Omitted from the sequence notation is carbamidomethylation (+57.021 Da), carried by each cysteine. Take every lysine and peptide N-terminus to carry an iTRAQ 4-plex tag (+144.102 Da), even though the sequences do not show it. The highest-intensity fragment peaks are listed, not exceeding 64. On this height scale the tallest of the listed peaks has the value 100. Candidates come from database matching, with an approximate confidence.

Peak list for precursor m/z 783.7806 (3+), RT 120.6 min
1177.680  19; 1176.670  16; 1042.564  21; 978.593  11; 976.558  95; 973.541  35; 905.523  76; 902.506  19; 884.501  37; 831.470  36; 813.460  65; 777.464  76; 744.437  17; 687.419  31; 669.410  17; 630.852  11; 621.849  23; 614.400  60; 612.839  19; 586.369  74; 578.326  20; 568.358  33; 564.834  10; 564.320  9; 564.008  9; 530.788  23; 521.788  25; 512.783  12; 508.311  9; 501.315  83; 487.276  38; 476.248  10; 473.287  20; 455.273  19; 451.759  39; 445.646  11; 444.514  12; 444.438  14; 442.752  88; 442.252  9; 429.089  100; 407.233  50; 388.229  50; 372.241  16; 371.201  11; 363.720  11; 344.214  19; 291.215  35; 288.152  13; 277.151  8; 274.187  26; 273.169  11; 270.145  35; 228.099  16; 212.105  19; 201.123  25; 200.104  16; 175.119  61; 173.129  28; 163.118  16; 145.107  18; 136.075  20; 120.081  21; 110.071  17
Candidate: QVTITGSAASISLAQYLINVR
Match probability: 99%
Calculated monoisotopic mass: 2348.3185 Da | Mass error: +0.6 ppm | Cleavages seen: 18 of 20 | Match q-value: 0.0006 | Source protein: Poly(rC)-binding protein 2 (PCBP2, Q15366) | Order not fixed by the main ion series: S10-I11, S12-L13
Fragment assignments:
m/z 175.119: y1
m/z 274.187: y2
m/z 388.229: y3
m/z 501.315: y4
m/z 614.400: y5
m/z 777.464: y6
m/z 905.523: y7
m/z 976.558: y8
m/z 1176.670: y10
m/z 273.169: b1
m/z 372.241: b2
m/z 473.287: b3
m/z 586.369: b4
m/z 687.419: b5
m/z 744.437: b6
m/z 831.470: b7
m/z 902.506: b8
m/z 973.541: b9
m/z 371.201: y3-NH3
m/z 455.273: b3-H2O
m/z 568.358: b4-H2O
m/z 669.410: b5-H2O
m/z 813.460: b7-H2O
m/z 884.501: b8-H2O
m/z 1042.564: b10-H2O
m/z 173.129: internal VT-CO
m/z 200.104: internal AQ
m/z 201.123: internal VT
m/z 476.248: internal LAQY
m/z 136.075: immonium Y
m/z 1177.680: y10 13C

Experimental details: The analysed material came from Homo sapiens. The proteins had been digested by trypsin. The instrument was LTQ Orbitrap Velos.